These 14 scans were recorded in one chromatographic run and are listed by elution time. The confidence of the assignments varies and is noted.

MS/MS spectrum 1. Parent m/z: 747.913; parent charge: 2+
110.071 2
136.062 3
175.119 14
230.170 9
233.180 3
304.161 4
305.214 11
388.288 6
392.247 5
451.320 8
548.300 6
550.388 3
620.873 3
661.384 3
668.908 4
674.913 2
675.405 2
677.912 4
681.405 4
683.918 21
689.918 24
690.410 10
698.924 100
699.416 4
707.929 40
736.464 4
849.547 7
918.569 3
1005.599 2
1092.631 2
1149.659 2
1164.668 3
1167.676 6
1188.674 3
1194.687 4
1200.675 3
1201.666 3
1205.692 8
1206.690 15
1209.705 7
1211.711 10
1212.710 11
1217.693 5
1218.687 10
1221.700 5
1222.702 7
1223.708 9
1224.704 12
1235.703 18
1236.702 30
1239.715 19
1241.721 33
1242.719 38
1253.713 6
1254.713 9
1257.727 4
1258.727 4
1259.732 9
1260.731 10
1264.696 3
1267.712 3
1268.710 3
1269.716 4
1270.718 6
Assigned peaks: {"y1": 175.119, "y2": 304.161, "tag ion": 305.214, "b1": 392.247, "b3-H3PO4": 548.300, "b4-H3PO4": 661.384, "parent-H3PO4(2+)": 698.924, "y3": 736.464, "y4": 849.547, "y5-H3PO4": 918.569, "y6-H3PO4": 1005.599}
Proposed peptide: (tmtpro)-SSS(ph)LK(tmtpro)ER
Confidence: 0.75
Close rivals: (tmtpro)-SS(ph)SLK(tmtpro)ER [0.25]
The site of the modification is ambiguous.
Measured neutral mass: 1493.811 Da

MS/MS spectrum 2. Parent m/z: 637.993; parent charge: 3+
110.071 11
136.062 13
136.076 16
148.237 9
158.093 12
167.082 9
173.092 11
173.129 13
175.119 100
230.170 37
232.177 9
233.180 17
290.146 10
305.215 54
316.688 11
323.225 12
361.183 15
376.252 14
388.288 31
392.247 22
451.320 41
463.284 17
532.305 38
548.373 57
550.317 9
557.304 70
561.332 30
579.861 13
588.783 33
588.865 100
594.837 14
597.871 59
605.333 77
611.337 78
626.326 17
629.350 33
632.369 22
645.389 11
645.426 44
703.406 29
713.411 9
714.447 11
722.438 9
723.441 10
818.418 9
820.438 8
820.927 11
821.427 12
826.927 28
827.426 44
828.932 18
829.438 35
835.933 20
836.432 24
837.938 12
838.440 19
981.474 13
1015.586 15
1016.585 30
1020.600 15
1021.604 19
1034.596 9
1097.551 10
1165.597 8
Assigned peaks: {"y1-NH3": 158.093, "y1": 175.119, "y2": 290.146, "tag ion": 305.215, "y3": 361.183, "b1": 376.252, "y5": 557.304, "b3": 561.332, "b9(2+)": 594.837, "parent-H3PO4(3+)": 605.333, "y6-H3PO4": 626.326, "b10-H3PO4(2+)": 629.350, "b4": 632.369, "b5": 703.406, "b14-H3PO4(2+)": 820.438}
Proposed peptide: (tmtpro)-AGQAALSERS(ph)PVADR
Confidence: 0.99
Chemical formula: C70[13C]7H132N23[15N]2O29P | Share of listed intensity explained: 31% | Measured neutral mass: 1910.957 Da | Order not fixed by the main ion series: G2-Q3, L6-R9, P11-V12

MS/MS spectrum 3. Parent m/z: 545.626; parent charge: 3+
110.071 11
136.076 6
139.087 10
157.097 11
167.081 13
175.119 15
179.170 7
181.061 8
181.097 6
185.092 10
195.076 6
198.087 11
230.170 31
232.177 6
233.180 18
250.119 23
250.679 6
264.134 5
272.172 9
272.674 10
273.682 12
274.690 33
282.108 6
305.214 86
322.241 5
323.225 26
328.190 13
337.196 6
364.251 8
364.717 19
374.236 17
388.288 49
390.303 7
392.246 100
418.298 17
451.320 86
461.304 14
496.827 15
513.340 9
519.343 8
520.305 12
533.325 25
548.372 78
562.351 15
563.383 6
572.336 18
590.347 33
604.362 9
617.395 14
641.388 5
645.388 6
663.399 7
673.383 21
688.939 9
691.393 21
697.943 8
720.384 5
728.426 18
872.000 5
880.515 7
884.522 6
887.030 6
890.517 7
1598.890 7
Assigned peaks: {"y2(2+)": 274.690, "tag ion": 305.214, "a1": 364.251, "b1": 392.246, "y1": 451.320, "a2": 461.304, "y2": 548.372, "a3": 562.351, "b3-H2O": 572.336, "b3": 590.347, "y3-H3PO4": 617.395, "a4": 663.399, "b4-H2O": 673.383, "b4": 691.393}
Proposed peptide: (tmtpro)-SPTTTQS(ph)PK(tmtpro)
Confidence: 0.95
Chemical formula: C55[13C]14H118N13[15N]4O25P | Share of listed intensity explained: 48% | Measured neutral mass: 1633.856 Da | Order not fixed by the main ion series: P2-T3, T5-S7

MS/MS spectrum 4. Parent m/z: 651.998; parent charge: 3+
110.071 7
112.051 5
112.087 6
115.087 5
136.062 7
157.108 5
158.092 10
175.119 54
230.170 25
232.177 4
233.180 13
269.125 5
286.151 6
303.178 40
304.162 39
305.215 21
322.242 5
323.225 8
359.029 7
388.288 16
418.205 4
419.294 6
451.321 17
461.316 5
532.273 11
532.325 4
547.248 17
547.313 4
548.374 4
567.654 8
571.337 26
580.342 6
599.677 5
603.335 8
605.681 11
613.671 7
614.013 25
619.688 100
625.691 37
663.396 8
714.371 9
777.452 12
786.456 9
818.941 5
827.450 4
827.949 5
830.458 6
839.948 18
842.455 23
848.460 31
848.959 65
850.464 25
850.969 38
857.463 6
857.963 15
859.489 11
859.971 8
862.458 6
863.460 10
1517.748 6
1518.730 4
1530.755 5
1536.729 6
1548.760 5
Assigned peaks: {"immonium R-NH3": 112.087, "y1-H2O": 157.108, "y1-NH3": 158.092, "y1": 175.119, "y3-NH3": 286.151, "y3": 303.178, "tag ion": 305.215, "y4": 418.205, "y5": 547.248}
Proposed peptide: (tmtpro)-K(tmtpro)SSTS(ph)IDEDAGR
Confidence: 0.35
Close rivals: (tmtpro)-K(tmtpro)SS(ph)TSIDEDAGR [0.25]; (tmtpro)-K(tmtpro)SST(ph)SIDEDAGR [0.20]; (tmtpro)-K(tmtpro)S(ph)STSIDEDAGR [0.10]
The site of the modification is ambiguous.
Measured neutral mass: 1952.972 Da

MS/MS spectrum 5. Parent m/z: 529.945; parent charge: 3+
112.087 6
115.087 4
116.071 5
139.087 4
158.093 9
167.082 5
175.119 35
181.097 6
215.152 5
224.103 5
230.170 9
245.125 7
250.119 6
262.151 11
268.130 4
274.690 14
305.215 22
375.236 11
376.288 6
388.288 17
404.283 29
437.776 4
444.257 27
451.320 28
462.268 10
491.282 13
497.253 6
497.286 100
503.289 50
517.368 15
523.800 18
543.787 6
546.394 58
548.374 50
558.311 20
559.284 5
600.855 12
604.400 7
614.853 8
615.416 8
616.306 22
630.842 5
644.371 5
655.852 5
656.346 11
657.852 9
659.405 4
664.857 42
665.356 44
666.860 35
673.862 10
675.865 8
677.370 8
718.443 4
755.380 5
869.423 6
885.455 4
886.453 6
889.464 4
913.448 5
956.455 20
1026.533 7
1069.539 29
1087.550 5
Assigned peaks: {"immonium R-NH3": 112.087, "y1-NH3": 158.093, "y1": 175.119, "y2-NH3": 245.125, "y2": 262.151, "tag ion": 305.215, "y3": 375.236, "a1": 376.288, "b1": 404.283, "b5(2+)": 437.776, "y4-H3PO4": 444.257, "parent-H3PO4(3+)": 497.286, "b2": 517.368, "b7(2+)": 523.800, "y10-H3PO4(2+)": 543.787, "b8-H3PO4(2+)": 558.311, "y5-H3PO4": 559.284, "b3": 604.400, "b9-H3PO4(2+)": 614.853, "y6-H3PO4": 616.306, "b4": 718.443, "y8-H3PO4": 886.453}
Proposed peptide: (tmtpro)-VLSNRGDS(ph)LSR
Confidence: 0.99
Chemical formula: C56[13C]7H112N19[15N]2O24P | Share of listed intensity explained: 39% | Measured neutral mass: 1586.813 Da | Order not fixed by the main ion series: G6-D7

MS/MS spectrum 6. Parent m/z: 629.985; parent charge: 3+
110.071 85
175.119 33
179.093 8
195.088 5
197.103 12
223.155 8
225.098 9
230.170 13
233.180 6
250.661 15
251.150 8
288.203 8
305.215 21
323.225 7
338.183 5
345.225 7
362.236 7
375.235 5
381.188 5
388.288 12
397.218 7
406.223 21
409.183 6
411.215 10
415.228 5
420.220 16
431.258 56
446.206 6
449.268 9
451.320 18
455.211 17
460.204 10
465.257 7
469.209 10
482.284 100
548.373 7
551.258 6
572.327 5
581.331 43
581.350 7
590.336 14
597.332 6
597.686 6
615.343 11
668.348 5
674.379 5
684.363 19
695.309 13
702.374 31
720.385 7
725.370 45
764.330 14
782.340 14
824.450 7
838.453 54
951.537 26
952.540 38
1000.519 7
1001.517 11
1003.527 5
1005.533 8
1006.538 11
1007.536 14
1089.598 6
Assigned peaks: {"immonium H": 110.071, "y1": 175.119, "int(HG)": 195.088, "int(SH-CO)": 197.103, "int(HL-CO)": 223.155, "int(SH)": 225.098, "int(HL)": 251.150, "y2": 288.203, "tag ion": 305.215, "int(SHL)": 338.183, "y3": 345.225, "b1": 362.236, "int(PSSH)": 409.183, "y8-NH3(2+)": 411.215, "b6-H3PO4(2+)": 420.220, "b2-H3PO4": 431.258, "b6-H2O(2+)": 460.204, "y4-NH3": 465.257, "b6(2+)": 469.209, "y4": 482.284, "parent-H3PO4(3+)": 597.332, "b4-H3PO4": 615.343, "y6": 668.348, "b4-H2O": 695.309, "b5-H3PO4": 702.374, "y7": 725.370, "b5-H2O": 782.340, "y8": 838.453, "y9": 951.537}
Proposed peptide: (tmtpro)-GS(ph)PSSHLLGADHGLR
Confidence: 0.85
Close rivals: (tmtpro)-GSPS(ph)SHLLGADHGLR [0.05]
The site of the modification is ambiguous.
Chemical formula: C71[13C]7H128N23[15N]2O27P | Share of listed intensity explained: 62% | Measured neutral mass: 1886.933 Da | Order not fixed by the main ion series: S2-H6, A10-D11

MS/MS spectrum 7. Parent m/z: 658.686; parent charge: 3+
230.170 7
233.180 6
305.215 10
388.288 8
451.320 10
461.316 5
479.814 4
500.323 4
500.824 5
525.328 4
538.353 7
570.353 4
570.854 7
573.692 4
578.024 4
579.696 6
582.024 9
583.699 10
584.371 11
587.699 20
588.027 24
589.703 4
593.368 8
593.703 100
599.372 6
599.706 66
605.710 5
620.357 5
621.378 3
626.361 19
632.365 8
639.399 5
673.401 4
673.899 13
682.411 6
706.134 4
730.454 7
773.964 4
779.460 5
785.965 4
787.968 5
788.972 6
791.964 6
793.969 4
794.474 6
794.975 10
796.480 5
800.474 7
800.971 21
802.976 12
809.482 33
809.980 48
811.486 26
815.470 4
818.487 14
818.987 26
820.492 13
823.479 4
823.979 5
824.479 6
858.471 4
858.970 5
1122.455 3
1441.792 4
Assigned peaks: {"tag ion": 305.215, "y1": 451.320, "b1": 461.316, "b6-H3PO4(2+)": 500.323, "b6-H3PO4(2+) iso1": 500.824, "y2": 538.353, "y3-H2O": 621.378, "y3": 639.399, "b4-H3PO4": 730.454, "y5-H3PO4": 779.460}
Proposed peptide: (tmtpro)-RLSS(ph)LRAS(ph)TSK(tmtpro)
Confidence: 0.50
Close rivals: (tmtpro)-RLS(ph)SLRAS(ph)TSK(tmtpro) [0.40]; something unlisted [0.10]
The site of the modification is ambiguous.
Measured neutral mass: 1973.036 Da

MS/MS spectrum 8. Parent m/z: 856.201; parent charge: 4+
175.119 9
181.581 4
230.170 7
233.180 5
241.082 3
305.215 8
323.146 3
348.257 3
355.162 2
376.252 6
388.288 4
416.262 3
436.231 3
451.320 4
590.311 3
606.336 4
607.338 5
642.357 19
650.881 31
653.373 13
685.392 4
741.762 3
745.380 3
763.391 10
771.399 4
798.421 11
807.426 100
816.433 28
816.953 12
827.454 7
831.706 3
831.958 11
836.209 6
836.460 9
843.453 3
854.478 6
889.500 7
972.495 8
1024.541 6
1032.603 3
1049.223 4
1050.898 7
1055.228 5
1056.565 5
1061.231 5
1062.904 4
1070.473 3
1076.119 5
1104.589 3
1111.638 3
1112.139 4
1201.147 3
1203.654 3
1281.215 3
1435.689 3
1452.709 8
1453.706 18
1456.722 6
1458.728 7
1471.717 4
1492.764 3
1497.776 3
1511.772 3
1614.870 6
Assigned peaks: {"y1": 175.119, "tag ion": 305.215, "a1": 348.257, "b1": 376.252, "b4": 607.338, "y6": 653.373, "b6-H3PO4": 763.391, "parent-H3PO4(4+)": 831.706, "parent-H3PO4(4+) iso1": 831.958, "y22(3+)": 854.478, "y8-NH3": 889.500, "y17(2+)": 1032.603, "y18(2+)": 1076.119, "y10-NH3": 1104.589, "y19(2+)": 1111.638, "y19(2+) iso1": 1112.139, "y22(2+)": 1281.215, "y16-NH3": 1614.870}
Proposed peptide: (tmtpro)-ASSGSS(ph)PNQASK(tmtpro)PGATLASQPRPPVQGR
Confidence: 0.65
Close rivals: (tmtpro)-ASSGS(ph)SPNQASK(tmtpro)PGATLASQPRPPVQGR [0.20]
The site of the modification is ambiguous.
Measured neutral mass: 3420.775 Da

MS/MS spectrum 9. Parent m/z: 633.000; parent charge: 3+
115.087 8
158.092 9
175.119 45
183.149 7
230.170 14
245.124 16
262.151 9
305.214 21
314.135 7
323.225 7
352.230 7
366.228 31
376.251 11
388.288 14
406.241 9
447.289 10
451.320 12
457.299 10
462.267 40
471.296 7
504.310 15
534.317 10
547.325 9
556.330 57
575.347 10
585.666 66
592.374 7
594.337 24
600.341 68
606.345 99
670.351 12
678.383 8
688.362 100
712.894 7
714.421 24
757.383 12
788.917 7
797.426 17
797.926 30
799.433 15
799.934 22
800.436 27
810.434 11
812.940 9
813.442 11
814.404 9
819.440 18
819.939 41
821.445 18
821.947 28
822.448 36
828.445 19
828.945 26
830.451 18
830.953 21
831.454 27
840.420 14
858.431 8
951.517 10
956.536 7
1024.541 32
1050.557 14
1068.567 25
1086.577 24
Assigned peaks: {"y1-NH3": 158.092, "y1": 175.119, "y2-NH3": 245.124, "y2": 262.151, "tag ion": 305.214, "int(PES)": 314.135, "b5(2+)": 366.228, "b1": 376.251, "b6-NH3(2+)": 406.241, "b2": 447.289, "y4": 462.267, "b7(2+)": 471.296, "b3": 504.310, "b9-H3PO4(2+)": 556.330, "b4": 575.347, "parent-H3PO4(3+)": 600.341, "y6-H2O": 670.351, "y6": 688.362, "b12-H3PO4(2+)": 712.894, "b5-NH3": 714.421, "y7-H3PO4": 757.383, "y8-H3PO4": 858.431, "y10-H3PO4": 1068.567}
Proposed peptide: (tmtpro)-AAGARPLTS(ph)PESLSR
Confidence: 0.98
Chemical formula: C71[13C]7H135N22[15N]2O28P | Share of listed intensity explained: 41% | Measured neutral mass: 1895.978 Da | Order not fixed by the main ion series: P6-L7, T8-S9, P10-E11, S12-L13

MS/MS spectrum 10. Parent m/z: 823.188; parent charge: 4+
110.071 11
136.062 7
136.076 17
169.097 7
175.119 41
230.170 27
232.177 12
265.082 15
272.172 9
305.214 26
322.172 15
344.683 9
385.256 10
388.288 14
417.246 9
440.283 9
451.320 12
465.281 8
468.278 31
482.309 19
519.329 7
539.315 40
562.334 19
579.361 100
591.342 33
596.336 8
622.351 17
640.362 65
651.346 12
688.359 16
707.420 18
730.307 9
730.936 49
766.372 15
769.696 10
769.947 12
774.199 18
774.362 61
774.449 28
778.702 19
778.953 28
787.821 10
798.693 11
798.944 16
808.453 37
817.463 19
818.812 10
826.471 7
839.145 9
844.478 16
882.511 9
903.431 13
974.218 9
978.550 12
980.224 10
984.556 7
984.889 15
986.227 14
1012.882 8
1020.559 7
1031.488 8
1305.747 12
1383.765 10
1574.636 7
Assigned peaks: {"immonium H": 110.071, "immonium Y": 136.076, "int(PA)": 169.097, "y1": 175.119, "tag ion": 305.214, "y3": 385.256, "a1": 440.283, "y4-NH3": 465.281, "b1": 468.278, "y4": 482.309, "b2": 539.315, "y5-NH3": 562.334, "y5": 579.361, "b3-H2O": 622.351, "b3": 640.362, "y6": 707.420, "y10(2+)": 730.936, "y11(2+)": 774.449, "parent-H3PO4(4+)": 798.693, "parent-H3PO4(4+) iso1": 798.944, "b5": 808.453, "y7": 844.478, "int(PSK(tmtpro)HQ)": 882.511}
Proposed peptide: (tmtpro)-YATPAPS(ph)AK(tmtpro)S(ph)SPSK(tmtpro)HQPPPIR
Confidence: 0.60
Close rivals: (tmtpro)-YATPAPS(ph)AK(tmtpro)SS(ph)PSK(tmtpro)HQPPPIR [0.20]; (tmtpro)-YATPAPSAK(tmtpro)S(ph)S(ph)PSK(tmtpro)HQPPPIR [0.10]
The site of the modification is ambiguous.
Measured neutral mass: 3288.723 Da

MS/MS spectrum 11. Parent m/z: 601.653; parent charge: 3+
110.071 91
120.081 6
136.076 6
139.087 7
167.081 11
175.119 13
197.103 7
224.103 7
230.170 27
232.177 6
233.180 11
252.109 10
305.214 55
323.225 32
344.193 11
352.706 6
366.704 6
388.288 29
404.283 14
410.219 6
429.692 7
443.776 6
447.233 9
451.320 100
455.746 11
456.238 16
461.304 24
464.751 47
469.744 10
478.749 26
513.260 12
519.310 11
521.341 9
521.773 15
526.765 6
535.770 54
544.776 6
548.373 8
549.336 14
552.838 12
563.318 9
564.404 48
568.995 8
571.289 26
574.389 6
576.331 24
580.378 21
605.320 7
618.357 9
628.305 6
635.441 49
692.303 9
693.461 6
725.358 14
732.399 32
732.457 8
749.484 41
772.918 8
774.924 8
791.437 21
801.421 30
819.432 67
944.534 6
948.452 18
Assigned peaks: {"immonium H": 110.071, "immonium F": 120.081, "int(HN)": 252.109, "tag ion": 305.214, "y5(2+)": 443.776, "y1": 451.320, "b6-H3PO4(2+)": 478.749, "a2": 521.341, "b7-H3PO4(2+)": 535.770, "b2": 549.336, "y2": 564.404, "parent-H3PO4(3+)": 568.995, "b8-H3PO4(2+)": 571.289, "b3-H3PO4": 618.357, "y3": 635.441, "b4-H3PO4": 732.399, "y4-NH3": 732.457, "y4": 749.484, "b5-H3PO4": 819.432}
Proposed peptide: (tmtpro)-PFS(ph)NSHNALK(tmtpro)
Confidence: 0.98
Chemical formula: C65[13C]14H126N17[15N]4O24P | Share of listed intensity explained: 53% | Measured neutral mass: 1801.937 Da | Order not fixed by the main ion series: P1-F2, S3-S5

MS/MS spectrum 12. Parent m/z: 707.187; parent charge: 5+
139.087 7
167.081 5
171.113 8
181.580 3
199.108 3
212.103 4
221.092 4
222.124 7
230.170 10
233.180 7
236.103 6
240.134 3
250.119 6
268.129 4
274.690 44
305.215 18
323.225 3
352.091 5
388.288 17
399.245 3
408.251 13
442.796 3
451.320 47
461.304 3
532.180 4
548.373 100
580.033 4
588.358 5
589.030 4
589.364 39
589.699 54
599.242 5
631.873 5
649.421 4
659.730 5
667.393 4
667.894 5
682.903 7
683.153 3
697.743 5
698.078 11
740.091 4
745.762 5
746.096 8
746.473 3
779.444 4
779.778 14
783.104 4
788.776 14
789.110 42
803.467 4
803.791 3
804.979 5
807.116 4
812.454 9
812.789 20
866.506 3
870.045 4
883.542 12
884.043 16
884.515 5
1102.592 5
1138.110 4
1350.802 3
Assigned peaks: {"int(PT-CO)": 171.113, "int(PT)": 199.108, "int(PN)": 212.103, "y2(2+)": 274.690, "tag ion": 305.215, "int(PSS(ph))": 352.091, "y5-H3PO4(2+)": 408.251, "b2(2+)": 442.796, "y1": 451.320, "y2": 548.373, "b5(2+)": 588.358, "b8(3+)": 589.364, "b8(3+) iso1": 589.699, "int(PNNSGE)": 599.242, "b6(2+)": 631.873, "y3": 649.421, "b10(3+)": 659.730, "b7(2+)": 667.393, "b7(2+) iso1": 667.894, "b11(3+)": 697.743, "b11(3+) iso1": 698.078, "b13(3+)": 745.762, "b13(3+) iso1": 746.096, "y4": 746.473, "b14(3+)": 788.776, "b15(3+)": 812.454, "b15(3+) iso1": 812.789, "b8(2+)": 883.542, "b8(2+) iso1": 884.043}
Proposed peptide: (tmtpro)-K(tmtpro)FSGFSAK(tmtpro)PNNSGEAPSS(ph)PTPK(tmtpro)
Confidence: 0.90
Chemical formula: C130[13C]28H252N31[15N]8O48P | Share of listed intensity explained: 68% | Measured neutral mass: 3530.899 Da | Order not fixed by the main ion series: K1-F2, S3-F5, P9-N10, S12-G13, P16-S18

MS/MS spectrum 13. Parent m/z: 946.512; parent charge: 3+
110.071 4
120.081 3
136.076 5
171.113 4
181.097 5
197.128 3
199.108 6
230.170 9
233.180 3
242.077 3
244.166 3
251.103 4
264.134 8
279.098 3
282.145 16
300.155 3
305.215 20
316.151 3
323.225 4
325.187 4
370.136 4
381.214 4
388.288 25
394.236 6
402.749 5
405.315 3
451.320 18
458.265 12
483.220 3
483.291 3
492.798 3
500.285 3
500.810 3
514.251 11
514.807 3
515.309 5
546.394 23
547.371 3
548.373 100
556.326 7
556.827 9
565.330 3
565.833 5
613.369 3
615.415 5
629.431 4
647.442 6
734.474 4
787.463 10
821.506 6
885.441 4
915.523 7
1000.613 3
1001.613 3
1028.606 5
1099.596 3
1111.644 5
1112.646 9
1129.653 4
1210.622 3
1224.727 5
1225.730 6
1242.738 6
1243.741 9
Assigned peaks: {"tag ion": 305.215, "y1": 451.320, "b6(2+)": 514.807, "y2": 548.373, "b7-H2O(2+)": 556.326, "b7-H2O(2+) iso1": 556.827, "b7(2+)": 565.330, "a6": 1000.613, "a6 iso1": 1001.613, "b6": 1028.606, "b7-H2O": 1111.644, "b7": 1129.653, "b8-H2O": 1224.727, "b8-H2O iso1": 1225.730, "b8": 1242.738, "b8 iso1": 1243.741}
Proposed peptide: (tmtpro)-EDLLPRTLGQLQPDELS(ph)PK(tmtpro)
Confidence: 0.90
Chemical formula: C110[13C]14H208N27[15N]4O41P | Share of listed intensity explained: 43% | Measured neutral mass: 2836.514 Da | Order not fixed by the main ion series: E1-R6, G9-S17

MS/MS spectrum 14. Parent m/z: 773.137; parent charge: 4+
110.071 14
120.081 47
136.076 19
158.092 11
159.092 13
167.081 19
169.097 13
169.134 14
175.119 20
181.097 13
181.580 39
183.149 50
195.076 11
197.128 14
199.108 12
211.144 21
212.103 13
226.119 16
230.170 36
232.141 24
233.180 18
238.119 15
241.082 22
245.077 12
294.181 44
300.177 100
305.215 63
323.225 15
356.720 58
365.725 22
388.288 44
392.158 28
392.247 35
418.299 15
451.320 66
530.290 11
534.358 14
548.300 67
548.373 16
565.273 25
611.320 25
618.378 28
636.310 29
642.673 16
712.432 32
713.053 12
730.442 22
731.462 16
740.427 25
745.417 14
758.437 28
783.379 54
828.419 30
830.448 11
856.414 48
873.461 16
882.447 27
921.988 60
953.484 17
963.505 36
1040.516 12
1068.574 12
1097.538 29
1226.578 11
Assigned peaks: {"immonium F": 120.081, "y1-NH3": 158.092, "y1": 175.119, "y3(2+)": 181.097, "y2": 232.141, "tag ion": 305.215, "int(PLT(ph))": 392.158, "b1": 392.247, "b3-H3PO4": 548.300, "y5": 565.273, "y6": 636.310, "b5-H3PO4": 758.437, "y7": 783.379, "a5": 828.419, "b5": 856.414, "y14(2+)": 873.461, "y8": 882.447, "y15(2+)": 921.988, "y16-H3PO4(2+)": 963.505, "y10": 1040.516, "y18-H3PO4(2+)": 1068.574, "y11": 1097.538, "y12": 1226.578}
Proposed peptide: (tmtpro)-SSS(ph)PIPLT(ph)PSK(tmtpro)EGSAVFAGFEGR
Confidence: 0.85
Close rivals: (tmtpro)-SS(ph)SPIPLT(ph)PSK(tmtpro)EGSAVFAGFEGR [0.10]
The site of the modification is ambiguous.
Chemical formula: C119[13C]14H213N29[15N]4O46P2 | Share of listed intensity explained: 42% | Measured neutral mass: 3088.519 Da | Order not fixed by the main ion series: S2-I5, P6-T8, S10-K11, S14-A15, G19-F20

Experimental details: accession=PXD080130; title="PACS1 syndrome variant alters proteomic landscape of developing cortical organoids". Organism of origin: Homo sapiens. Experimental condition: material: cortical organoids. Proteolytic enzyme: trypsin. These are HCD spectra acquired on Orbitrap Fusion Lumos.